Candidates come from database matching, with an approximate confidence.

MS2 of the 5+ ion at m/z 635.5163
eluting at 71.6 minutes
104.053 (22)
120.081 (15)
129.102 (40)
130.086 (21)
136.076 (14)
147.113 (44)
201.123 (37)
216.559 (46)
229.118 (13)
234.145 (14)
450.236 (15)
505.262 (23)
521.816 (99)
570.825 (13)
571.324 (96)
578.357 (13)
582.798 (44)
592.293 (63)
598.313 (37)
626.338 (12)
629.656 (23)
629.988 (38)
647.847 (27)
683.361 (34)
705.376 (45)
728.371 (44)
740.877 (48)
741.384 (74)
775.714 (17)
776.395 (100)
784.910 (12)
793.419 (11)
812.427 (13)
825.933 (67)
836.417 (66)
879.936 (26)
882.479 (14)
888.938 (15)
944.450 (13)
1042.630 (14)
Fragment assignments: 104.053 imm M; 129.102 y1-H2O; 130.086 y1-NH3; 147.113 y1; 201.123 y2-NH3; 229.118 internal LD; 505.262 y5; 592.293 y6; 598.313 b11^2+; 647.847 b12^2+; 683.361 b13^2+; 705.376 y7; 740.877 b14^2+; 741.384 b14^2+ isotope; 776.395 b15^2+; 825.933 b16^2+; 836.417 y8; 882.479 b17^2+
Peptide matches:
1) KPRPTRAEGSDVAN(+0.98)AVLDGADCIMLSGETAK (high)
Monoisotopic mass: 3172.5493 Da
Matched intensity: 56%
Bonds covered: 12 of 30
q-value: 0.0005
Source protein: Pyruvate kinase PKM (Pkm, P52480)
Location: 337-367
Residues the ladder does not order: K1-D11, D18-I23, G27-A30

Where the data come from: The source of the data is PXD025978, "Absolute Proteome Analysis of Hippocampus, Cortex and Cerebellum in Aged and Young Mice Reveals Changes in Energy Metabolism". Material from Mus musculus was analysed. Brain regions lysed in SDS; MED FASP digestion with LysC then trypsin without cysteine alkylation; LC-MS/MS on Q Exactive HF; MaxQuant analysis with total protein approach quantification. Conditions of this sample: strain: C57BL/10J; extract: SDS lysate, MED FASP LysC and trypsin digest. Proteins were proteolysed with trypsin. Run on Q Exactive HF, fragmented with HCD.